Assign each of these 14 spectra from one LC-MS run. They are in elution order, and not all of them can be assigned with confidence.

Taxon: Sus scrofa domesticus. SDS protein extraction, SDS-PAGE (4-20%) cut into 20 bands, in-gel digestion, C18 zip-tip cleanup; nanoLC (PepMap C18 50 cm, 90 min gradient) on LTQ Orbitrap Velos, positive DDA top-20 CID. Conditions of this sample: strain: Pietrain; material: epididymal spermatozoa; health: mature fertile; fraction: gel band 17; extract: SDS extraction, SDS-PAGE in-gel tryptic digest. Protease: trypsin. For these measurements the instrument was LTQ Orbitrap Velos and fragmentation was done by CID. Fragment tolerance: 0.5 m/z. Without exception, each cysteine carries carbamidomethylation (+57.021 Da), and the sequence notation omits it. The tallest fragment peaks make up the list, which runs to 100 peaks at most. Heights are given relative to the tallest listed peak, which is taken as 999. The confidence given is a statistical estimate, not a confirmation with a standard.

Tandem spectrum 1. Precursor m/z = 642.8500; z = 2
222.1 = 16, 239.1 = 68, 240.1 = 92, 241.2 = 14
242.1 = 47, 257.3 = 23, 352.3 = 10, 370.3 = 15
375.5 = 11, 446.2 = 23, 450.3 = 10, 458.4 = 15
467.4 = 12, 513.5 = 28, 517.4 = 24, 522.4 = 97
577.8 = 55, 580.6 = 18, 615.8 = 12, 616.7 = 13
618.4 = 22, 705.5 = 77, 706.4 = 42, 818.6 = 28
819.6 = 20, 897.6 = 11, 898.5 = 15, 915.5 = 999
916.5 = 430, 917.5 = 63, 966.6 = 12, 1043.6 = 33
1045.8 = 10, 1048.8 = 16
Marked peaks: y_4 (446.2), y_5 (517.4), y_6 (618.4), y_7 (705.5), y_8 (818.6), y_9 (915.5), y_10 (1043.6), y_10^2 (522.4), b_2 (242.1), b_3 (370.3), y_9-H2O (897.6), y_10-H2O^2 (513.5), b_3-H2O (352.3), b_4-NH3 (450.3), y_7 M+1 (706.4), y_9 M+1 (916.5)
ID: [+42.0106]-AQKPISTAAAER - firm
Explained intensity: 80%

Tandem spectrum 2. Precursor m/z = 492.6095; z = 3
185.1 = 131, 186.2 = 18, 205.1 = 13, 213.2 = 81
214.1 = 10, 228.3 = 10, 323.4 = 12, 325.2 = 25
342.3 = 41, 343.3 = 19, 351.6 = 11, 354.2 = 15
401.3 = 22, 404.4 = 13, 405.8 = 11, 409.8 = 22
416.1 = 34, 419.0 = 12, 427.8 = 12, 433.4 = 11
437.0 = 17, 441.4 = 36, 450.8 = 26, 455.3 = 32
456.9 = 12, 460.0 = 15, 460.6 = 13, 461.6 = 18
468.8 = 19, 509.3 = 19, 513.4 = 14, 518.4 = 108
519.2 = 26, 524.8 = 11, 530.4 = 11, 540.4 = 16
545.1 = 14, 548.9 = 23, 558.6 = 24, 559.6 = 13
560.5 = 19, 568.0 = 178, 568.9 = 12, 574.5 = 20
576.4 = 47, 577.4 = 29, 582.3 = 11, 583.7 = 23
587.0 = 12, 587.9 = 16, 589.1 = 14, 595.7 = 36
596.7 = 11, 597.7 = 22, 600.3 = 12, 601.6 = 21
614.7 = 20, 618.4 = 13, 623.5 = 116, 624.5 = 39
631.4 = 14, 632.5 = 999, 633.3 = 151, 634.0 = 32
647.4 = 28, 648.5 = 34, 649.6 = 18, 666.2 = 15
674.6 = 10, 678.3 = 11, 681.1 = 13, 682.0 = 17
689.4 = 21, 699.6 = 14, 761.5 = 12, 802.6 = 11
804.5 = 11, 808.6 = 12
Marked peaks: y_9^2 (518.4), y_10^2 (568.0), y_11^2 (632.5), b_2 (213.2), b_3 (342.3), b_4 (441.4), b_11^2 (601.6), y_6-H2O (689.4), y_11-H2O^2 (623.5), a_2 (185.1)
ID: LVEVVKTPM[+15.9949]TSQK - firm
Explained intensity: 56%
Protein match: Hydroxyacyl-coenzyme A dehydrogenase, mitochondrial (HADH, P00348)
Residues: 180-192

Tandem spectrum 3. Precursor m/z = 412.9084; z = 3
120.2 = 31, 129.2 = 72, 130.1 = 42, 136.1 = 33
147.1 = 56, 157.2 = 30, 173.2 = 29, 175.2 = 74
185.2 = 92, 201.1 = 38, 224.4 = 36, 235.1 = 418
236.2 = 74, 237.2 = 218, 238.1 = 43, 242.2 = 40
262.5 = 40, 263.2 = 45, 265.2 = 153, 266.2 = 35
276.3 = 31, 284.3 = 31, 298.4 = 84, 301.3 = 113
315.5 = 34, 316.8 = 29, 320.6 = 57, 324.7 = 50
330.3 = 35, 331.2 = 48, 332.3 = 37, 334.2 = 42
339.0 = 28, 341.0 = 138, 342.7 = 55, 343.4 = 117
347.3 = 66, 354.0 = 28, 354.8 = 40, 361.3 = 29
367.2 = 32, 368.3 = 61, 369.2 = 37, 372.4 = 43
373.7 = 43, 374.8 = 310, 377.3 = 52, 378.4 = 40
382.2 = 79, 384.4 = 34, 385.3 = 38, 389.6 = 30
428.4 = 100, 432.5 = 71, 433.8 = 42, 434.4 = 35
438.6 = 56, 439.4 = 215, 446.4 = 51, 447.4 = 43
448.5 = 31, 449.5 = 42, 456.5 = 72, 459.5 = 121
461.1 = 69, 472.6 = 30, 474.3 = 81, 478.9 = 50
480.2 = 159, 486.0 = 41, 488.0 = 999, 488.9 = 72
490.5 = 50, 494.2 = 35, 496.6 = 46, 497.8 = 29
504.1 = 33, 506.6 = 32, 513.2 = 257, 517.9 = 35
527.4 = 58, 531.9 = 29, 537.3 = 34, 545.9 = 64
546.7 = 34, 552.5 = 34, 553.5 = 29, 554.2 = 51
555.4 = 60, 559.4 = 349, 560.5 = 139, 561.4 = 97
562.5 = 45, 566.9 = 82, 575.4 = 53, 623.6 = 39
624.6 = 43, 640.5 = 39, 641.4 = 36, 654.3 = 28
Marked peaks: y_1 (147.1), y_3 (343.4), y_5 (555.4), y_8^2 (459.5), y_9^2 (488.0), y_10^3 (374.8), b_5 (554.2), a_2 (235.1)
ID: DFGPHKVLPVK - firm
Explained intensity: 28%

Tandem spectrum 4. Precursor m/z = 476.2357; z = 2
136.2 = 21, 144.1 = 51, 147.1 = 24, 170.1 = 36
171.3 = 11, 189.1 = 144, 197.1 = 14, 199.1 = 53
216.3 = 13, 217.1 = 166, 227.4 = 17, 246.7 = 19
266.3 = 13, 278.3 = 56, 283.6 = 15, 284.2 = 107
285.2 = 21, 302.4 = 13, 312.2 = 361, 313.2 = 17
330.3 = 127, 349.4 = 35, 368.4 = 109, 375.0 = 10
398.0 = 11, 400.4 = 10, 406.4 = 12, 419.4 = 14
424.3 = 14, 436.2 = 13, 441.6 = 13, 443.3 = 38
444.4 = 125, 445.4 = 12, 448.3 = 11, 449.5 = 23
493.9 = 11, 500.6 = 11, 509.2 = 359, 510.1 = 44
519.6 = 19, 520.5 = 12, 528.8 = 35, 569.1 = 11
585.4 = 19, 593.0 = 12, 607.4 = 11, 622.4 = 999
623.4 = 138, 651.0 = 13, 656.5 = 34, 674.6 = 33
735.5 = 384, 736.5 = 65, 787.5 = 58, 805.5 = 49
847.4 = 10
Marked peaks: y_1 (147.1), y_2 (278.3), y_3 (349.4), y_4 (509.2), y_5 (622.4), y_6 (735.5), y_6^2 (368.4), b_2 (217.1), b_3 (330.3), b_4 (443.3), b_6 (674.6), b_7 (805.5), b_2-H2O (199.1), b_6-H2O (656.5), b_7-H2O (787.5), a_2 (189.1), y_4 M+1 (510.1), y_5 M+1 (623.4), y_6 M+1 (736.5)
ID: DTIICAMK - firm
Explained intensity: 71%

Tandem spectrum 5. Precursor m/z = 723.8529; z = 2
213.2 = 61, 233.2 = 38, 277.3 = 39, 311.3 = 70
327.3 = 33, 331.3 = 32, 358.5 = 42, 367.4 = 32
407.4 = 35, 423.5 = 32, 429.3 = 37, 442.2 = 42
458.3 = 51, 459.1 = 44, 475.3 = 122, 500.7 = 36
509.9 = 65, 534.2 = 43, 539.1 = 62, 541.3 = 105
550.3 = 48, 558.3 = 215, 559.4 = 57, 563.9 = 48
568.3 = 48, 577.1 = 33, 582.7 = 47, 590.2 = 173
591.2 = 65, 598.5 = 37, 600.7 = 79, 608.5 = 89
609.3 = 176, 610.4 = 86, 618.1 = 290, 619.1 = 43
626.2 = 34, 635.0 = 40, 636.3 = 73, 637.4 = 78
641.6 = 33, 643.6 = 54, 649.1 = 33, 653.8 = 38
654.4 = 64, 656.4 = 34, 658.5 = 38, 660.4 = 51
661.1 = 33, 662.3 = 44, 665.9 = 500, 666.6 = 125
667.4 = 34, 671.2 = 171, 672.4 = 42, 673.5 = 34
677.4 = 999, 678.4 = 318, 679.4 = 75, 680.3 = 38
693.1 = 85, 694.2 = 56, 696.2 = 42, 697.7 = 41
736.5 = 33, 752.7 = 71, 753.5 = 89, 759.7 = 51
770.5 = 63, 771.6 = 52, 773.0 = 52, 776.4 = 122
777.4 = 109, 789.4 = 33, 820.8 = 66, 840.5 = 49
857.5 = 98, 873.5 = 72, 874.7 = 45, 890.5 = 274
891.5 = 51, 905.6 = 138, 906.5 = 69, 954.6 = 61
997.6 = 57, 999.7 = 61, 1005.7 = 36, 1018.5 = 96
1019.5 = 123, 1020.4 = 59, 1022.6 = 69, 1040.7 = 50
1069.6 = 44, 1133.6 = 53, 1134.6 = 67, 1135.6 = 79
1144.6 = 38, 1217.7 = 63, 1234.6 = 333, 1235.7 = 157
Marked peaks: y_3 (475.3), y_4 (590.2), y_5 (677.4), y_6 (776.4), y_7 (890.5), y_8 (1018.5), y_9 (1133.6), y_10 (1234.6), y_10^2 (618.1), b_2 (213.2), b_4 (429.3), b_7 (770.5), b_8 (857.5), y_5-NH3 (660.4), y_7-NH3 (873.5), y_9-H2O^2 (558.3), b_6-NH3 (654.4), b_8-NH3 (840.5), b_9-H2O (954.6), b_10-NH3 (1069.6), y_4 M+1 (591.2), y_5 M+1 (678.4), y_7-NH3 M+1 (874.7), y_7 M+1 (891.5), y_10 M+1 (1235.7)
ID: LVTDQNVSDNWR - firm
Explained intensity: 45%
Protein match: Low molecular weight phosphotyrosine protein phosphatase (ACP1, A0A8D1TEC2)
Residues: 30-41

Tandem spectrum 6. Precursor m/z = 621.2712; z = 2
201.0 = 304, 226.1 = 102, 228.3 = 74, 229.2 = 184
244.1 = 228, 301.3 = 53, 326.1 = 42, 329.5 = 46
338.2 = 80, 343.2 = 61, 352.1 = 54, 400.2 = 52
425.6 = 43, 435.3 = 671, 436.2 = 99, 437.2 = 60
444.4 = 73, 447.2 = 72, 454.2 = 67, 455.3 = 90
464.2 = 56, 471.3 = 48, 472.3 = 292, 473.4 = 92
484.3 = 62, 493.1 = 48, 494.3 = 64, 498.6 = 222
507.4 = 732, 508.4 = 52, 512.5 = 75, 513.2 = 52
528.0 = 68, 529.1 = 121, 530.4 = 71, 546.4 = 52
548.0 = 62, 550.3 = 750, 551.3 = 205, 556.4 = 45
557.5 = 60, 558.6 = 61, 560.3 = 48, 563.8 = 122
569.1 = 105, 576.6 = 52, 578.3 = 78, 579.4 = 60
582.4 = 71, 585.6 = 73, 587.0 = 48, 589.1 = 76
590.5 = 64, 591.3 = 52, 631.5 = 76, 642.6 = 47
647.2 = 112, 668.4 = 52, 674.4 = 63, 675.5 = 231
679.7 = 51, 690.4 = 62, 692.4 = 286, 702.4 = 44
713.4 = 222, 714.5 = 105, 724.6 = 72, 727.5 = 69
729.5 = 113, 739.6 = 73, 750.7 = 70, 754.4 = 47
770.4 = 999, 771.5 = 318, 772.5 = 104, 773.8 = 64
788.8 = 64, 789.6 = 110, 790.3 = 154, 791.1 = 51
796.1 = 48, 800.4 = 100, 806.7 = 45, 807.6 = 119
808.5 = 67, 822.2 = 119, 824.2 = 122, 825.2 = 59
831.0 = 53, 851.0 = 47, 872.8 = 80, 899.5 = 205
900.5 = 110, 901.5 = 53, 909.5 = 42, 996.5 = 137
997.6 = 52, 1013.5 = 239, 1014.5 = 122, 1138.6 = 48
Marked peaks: y_2 (338.2), y_3 (435.3), y_4 (550.3), y_5 (713.4), y_6 (770.4), y_7 (899.5), y_8 (1013.5), y_8^2 (507.4), y_9^2 (563.8), b_2 (229.2), b_3 (343.2), b_4 (472.3), b_6 (692.4), y_8-NH3 (996.5), b_3-NH3 (326.1), b_4-H2O (454.2), b_4-NH3 (455.3), b_6-H2O (674.4), b_7-NH3 (790.3), a_2 (201.0), y_3 M+1 (436.2), b_4 M+1 (473.4), y_4 M+1 (551.3), y_5 M+1 (714.5), y_6 M+1 (771.5), b_7-NH3 M+1 (791.1), y_7 M+1 (900.5), y_8-NH3 M+1 (997.6), y_8 M+1 (1014.5)
ID: DLNEGYDPYR - good
Explained intensity: 57%
Protein match: Testicular haploid expressed gene protein (SPMAP2, A0A4X1VVR5)
Residues: 345-354

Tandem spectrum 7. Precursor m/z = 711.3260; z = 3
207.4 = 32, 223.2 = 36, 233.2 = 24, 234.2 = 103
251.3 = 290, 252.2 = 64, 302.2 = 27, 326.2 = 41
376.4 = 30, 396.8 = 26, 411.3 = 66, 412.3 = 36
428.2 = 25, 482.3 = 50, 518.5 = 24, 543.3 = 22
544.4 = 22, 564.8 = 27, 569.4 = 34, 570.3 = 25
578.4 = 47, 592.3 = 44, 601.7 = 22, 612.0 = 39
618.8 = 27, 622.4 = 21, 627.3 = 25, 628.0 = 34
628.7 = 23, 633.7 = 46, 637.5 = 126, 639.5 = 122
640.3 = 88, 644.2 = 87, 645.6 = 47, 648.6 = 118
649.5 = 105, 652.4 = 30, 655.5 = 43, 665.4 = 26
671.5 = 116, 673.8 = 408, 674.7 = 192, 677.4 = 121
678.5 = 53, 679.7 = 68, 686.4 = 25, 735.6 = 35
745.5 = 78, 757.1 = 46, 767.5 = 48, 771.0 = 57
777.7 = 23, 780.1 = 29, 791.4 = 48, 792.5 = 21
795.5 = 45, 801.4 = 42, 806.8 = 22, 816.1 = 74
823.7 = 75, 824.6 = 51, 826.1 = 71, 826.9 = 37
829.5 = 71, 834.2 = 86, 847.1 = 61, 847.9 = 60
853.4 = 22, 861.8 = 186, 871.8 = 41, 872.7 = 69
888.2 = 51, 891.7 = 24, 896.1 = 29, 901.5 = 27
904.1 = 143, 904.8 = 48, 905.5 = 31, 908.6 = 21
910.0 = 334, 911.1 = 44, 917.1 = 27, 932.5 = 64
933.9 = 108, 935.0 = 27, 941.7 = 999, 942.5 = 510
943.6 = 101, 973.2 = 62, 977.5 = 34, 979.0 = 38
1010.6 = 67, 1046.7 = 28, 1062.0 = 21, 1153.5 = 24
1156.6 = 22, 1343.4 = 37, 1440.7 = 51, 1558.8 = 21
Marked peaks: y_3 (326.2), y_5 (543.3), y_6 (644.2), y_7 (791.4), y_8 (977.5), y_14^2 (826.1), y_15^2 (861.8), y_16^2 (941.7), y_17^3 (673.8), b_2 (251.3), b_3 (411.3), b_4 (482.3), b_8 (905.5), b_10^2 (578.4), b_11^2 (671.5), b_13^2 (795.5), b_15^2 (904.1), b_16^3 (648.6), b_2-NH3 (234.2), b_6-H2O (677.4), a_2 (223.2), b_6-H2O M+1 (678.5)
ID: LHCAGRPLSYWM[+15.9949]TGCHLG - firm
Explained intensity: 42%
Protein match: Lysozyme like 6 (LYZL6, A0A8D0MBH6)
Residues: 131-148

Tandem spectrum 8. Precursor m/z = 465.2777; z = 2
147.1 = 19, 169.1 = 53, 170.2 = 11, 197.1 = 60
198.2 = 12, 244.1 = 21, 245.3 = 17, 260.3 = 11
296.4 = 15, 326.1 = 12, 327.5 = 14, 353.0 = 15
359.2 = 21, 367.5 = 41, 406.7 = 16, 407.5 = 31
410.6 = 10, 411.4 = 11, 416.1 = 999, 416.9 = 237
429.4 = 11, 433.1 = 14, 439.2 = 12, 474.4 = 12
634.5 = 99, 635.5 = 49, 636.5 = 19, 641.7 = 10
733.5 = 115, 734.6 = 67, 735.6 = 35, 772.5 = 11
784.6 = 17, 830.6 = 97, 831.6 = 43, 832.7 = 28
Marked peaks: y_2 (260.3), y_5 (634.5), y_6 (733.5), y_6^2 (367.5), y_7 (830.6), y_7^2 (416.1), b_2 (197.1), a_2 (169.1), y_5 M+1 (635.5), y_6 M+1 (734.6), y_7 M+1 (831.6)
ID: VPVCLTLK - firm
Explained intensity: 72%

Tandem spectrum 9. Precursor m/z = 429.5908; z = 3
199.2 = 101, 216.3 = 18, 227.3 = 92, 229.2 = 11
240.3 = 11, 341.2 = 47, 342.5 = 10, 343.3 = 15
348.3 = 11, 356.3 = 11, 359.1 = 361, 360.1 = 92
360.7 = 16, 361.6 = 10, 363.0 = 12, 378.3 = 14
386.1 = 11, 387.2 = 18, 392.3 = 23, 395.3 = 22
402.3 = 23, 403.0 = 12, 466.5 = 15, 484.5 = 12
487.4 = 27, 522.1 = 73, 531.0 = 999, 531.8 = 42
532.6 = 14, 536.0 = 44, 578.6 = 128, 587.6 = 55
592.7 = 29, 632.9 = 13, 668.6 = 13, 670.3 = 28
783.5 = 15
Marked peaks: y_6^2 (402.3), y_8^2 (487.4), y_9^2 (531.0), y_10^2 (587.6), b_2 (227.3), y_10-H2O^2 (578.6), a_2 (199.2)
ID: ILSGIFPERVR - good
Explained intensity: 58%

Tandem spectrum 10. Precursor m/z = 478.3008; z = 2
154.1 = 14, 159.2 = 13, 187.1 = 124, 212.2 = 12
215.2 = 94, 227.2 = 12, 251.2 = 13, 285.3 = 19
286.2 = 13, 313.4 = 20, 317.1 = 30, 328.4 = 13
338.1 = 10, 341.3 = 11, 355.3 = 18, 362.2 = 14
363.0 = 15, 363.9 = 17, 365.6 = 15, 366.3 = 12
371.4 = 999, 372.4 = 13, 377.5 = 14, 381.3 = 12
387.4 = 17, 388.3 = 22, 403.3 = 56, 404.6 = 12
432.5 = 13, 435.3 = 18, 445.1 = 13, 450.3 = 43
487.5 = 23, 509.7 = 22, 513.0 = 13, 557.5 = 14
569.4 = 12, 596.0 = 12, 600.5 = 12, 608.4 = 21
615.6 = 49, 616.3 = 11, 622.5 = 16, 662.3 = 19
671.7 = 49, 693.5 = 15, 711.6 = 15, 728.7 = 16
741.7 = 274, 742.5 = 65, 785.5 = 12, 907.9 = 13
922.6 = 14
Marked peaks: no ion series assigned
ID: no peptide assigned

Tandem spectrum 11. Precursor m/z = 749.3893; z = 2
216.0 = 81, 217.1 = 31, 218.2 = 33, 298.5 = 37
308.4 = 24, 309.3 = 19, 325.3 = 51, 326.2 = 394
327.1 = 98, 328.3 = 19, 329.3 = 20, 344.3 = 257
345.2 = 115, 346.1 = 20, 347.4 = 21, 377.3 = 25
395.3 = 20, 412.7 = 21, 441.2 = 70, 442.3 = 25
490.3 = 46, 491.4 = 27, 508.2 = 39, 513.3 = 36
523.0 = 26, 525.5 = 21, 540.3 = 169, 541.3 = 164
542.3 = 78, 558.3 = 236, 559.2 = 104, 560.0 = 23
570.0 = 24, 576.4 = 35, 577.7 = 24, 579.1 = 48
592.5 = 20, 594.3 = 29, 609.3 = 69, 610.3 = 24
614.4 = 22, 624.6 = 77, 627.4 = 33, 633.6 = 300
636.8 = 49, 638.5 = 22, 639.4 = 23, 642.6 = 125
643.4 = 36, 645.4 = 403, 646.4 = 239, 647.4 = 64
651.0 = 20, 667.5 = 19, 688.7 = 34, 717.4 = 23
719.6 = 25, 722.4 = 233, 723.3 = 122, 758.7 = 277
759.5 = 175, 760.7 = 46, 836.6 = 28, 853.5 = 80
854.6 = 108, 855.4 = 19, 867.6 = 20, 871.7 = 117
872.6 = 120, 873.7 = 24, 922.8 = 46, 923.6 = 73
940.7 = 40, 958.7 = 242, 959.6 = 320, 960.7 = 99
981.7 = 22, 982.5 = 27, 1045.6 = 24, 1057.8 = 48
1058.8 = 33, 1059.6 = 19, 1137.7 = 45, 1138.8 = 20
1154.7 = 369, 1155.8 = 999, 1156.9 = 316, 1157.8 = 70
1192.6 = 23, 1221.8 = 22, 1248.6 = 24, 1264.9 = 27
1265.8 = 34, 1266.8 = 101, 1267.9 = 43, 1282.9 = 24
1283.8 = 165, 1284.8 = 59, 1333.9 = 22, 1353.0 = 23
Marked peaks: no ion series assigned
ID: no confident match

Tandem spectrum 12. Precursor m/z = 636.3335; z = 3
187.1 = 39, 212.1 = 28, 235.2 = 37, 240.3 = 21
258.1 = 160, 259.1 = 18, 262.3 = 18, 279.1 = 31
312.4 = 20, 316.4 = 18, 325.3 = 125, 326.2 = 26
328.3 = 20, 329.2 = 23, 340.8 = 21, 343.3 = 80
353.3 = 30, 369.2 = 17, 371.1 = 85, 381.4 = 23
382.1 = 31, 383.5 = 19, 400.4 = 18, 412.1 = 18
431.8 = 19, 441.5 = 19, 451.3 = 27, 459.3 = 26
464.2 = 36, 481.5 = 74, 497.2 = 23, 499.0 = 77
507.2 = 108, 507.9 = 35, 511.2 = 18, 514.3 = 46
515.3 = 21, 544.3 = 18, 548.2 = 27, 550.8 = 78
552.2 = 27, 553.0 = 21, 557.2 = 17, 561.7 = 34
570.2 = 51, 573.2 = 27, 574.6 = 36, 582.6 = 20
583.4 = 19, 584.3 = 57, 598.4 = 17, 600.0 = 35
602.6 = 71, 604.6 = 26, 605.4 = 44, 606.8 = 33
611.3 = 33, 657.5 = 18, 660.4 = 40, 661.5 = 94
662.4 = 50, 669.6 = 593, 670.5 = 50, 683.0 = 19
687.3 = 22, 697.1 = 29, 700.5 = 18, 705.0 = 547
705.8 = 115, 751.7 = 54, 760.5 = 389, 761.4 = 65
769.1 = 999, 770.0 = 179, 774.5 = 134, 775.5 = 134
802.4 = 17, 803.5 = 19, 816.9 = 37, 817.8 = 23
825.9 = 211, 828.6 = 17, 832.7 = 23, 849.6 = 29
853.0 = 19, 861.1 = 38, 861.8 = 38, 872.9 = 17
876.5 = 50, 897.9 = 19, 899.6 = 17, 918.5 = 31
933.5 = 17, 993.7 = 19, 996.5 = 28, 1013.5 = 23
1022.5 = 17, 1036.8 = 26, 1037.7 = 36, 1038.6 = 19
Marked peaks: y_4 (459.3), y_10^2 (561.7), y_11^2 (605.4), y_13^2 (669.6), y_14^2 (705.0), y_15^2 (769.1), y_16^2 (825.9), y_17^2 (861.1), y_18^2 (918.5), b_2 (187.1), b_3 (258.1), b_4 (371.1), b_6 (570.2), b_16^2 (760.5)
ID: ADALQAGASQFETSAAKLK - firm
Explained intensity: 50%

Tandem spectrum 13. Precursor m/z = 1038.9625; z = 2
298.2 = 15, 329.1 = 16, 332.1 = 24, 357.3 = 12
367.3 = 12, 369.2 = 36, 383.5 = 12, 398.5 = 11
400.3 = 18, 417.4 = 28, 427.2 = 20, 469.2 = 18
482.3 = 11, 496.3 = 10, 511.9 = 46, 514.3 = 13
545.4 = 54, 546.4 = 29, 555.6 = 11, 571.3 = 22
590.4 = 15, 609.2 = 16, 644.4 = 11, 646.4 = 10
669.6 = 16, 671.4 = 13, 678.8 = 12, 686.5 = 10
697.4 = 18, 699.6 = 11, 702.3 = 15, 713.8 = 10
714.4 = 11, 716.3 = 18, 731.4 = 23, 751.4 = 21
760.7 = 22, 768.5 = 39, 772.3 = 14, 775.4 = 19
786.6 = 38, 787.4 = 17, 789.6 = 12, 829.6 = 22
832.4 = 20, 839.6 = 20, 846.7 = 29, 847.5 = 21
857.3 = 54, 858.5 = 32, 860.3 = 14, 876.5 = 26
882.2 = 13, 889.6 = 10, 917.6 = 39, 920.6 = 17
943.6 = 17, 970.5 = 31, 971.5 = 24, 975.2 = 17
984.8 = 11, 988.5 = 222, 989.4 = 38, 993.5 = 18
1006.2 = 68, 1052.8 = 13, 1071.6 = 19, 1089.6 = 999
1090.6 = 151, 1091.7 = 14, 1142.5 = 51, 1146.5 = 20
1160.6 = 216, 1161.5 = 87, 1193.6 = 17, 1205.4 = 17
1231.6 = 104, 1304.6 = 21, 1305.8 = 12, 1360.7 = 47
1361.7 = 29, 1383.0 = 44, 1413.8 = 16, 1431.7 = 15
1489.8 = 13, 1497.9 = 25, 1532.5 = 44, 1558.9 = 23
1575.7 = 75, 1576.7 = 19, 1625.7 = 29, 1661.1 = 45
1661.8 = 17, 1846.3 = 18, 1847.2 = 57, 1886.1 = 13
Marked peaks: y_4 (417.4), y_6 (545.4), y_8 (832.4), y_10 (1089.6), y_11 (1160.6), y_12 (1231.6), y_13 (1360.7), y_15 (1575.7), b_9 (917.6), b_10 (988.5), y_11-H2O (1142.5), y_15-NH3 (1558.9), b_6-H2O (571.3), b_10-H2O (970.5), b_10 M+1 (989.4), y_10 M+1 (1090.6), y_11 M+1 (1161.5), y_13 M+1 (1361.7), y_15 M+1 (1576.7)
ID: MAADLSQEAAPCWTGAGQGR - firm
Explained intensity: 59%

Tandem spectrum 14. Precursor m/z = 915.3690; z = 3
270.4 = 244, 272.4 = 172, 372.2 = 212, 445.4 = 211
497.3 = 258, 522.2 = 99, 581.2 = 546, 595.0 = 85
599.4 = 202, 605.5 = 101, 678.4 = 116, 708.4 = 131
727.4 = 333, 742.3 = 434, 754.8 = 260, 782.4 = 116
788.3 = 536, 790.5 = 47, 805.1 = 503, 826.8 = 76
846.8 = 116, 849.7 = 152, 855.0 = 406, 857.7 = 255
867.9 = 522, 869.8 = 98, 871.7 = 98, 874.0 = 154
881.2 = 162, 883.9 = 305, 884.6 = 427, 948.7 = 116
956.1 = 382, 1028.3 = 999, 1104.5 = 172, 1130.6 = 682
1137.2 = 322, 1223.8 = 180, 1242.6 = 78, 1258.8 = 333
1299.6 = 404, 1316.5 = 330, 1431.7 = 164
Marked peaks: no ion series assigned
ID: no confident match